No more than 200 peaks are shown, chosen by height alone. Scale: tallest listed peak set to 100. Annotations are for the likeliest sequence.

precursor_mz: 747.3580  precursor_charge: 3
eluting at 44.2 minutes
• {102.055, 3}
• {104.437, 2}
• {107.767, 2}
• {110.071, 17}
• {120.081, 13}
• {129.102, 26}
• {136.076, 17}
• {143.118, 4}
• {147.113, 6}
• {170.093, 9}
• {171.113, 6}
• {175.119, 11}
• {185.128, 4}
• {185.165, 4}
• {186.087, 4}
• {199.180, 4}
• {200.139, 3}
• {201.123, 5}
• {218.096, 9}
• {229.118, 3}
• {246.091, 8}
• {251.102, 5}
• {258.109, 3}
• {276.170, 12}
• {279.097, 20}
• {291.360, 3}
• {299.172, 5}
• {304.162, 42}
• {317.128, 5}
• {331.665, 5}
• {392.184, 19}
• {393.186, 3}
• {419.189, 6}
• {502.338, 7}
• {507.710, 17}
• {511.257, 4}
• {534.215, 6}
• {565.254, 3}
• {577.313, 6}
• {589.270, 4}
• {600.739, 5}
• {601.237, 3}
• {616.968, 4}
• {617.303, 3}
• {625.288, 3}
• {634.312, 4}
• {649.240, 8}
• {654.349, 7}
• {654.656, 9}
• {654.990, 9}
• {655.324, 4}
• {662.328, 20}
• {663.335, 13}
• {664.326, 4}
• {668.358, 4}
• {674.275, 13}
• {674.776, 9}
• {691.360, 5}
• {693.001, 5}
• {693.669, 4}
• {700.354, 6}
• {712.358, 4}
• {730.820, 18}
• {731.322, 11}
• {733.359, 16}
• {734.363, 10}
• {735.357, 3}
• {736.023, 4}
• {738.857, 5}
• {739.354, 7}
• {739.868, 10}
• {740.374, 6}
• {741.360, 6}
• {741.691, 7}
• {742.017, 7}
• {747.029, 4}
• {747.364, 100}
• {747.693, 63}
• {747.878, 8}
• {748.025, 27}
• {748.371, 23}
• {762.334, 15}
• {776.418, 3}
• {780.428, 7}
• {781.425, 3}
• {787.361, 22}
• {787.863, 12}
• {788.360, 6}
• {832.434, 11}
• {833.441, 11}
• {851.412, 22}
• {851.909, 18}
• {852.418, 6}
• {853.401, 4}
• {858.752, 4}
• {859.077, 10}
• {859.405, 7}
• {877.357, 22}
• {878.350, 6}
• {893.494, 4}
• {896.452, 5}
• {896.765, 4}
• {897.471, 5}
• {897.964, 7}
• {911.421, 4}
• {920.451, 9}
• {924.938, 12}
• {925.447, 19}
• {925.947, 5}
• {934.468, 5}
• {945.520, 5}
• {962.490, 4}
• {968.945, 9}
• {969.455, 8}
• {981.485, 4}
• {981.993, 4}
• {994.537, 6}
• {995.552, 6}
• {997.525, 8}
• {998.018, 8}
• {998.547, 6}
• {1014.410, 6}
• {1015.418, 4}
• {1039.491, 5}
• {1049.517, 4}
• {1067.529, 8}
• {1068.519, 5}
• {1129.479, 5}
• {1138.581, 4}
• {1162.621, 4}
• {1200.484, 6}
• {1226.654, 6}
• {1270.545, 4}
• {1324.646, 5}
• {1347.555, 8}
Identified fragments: 102.055 imm(E); 110.071 imm(H); 120.081 imm(F); 136.076 imm(Y); 175.119 y1; 201.123 int DL-CO; 229.118 int DL; 251.102 a2; 276.170 int FK; 279.097 b2; 304.162 y2; 392.184 b3; 393.186 b3 iso1; 419.189 y3; 502.338 int LFKI; 507.710 y8++; 534.215 y4; 600.739 y10++; 601.237 y10++ iso1; 616.968 y15+++; 617.303 y15+++ iso1; 649.240 y5; 654.656 y16+++; 654.990 y16+++ iso1; 655.324 y16+++ iso2; 674.275 y11++; 674.776 y11++ iso1; 693.001 y17+++; 730.820 y12++; 731.322 y12++ iso1; 739.868 b12++; 740.374 b12++ iso1; 741.360 precursor-H2O+++; 741.691 precursor-H2O+++ iso1; 762.334 y6; 780.428 b6; 781.425 b6 iso1; 787.361 y13++; 787.863 y13++ iso1; 788.360 y13++ iso2; 851.412 y14++; 851.909 y14++ iso1; 852.418 y14++ iso2; 877.357 y7; 924.938 y15++; 925.447 y15++ iso1; 925.947 y15++ iso2; 968.945 b16++; 969.455 b16++ iso1; 981.485 y16++; 981.993 y16++ iso1; 1014.410 y8; 1015.418 y8 iso1; 1200.484 y10; 1226.654 b10; 1347.555 y11
Suggested sequence: YDLFKIIFADHDIDDDER
How sure: 99%
Modified residues: none
Monoisotopic mass: 2239.0433 Da
Mass error: +3.9 ppm
Matched intensity: 46%
Bond coverage: 16 of 17
Taxon: Cellulophaga lytica
Precursor neutral mass: 2239.052 Da
Peptide ends: one end was not made by the enzyme

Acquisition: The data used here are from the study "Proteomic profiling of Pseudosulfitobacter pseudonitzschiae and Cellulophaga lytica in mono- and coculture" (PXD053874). The study's record names Cellulophaga lytica and Pseudosulfitobacter pseudonitzschiae. Cleaved with trypsin. Instrument: Orbitrap Exploris 480 (fragmentation by HCD).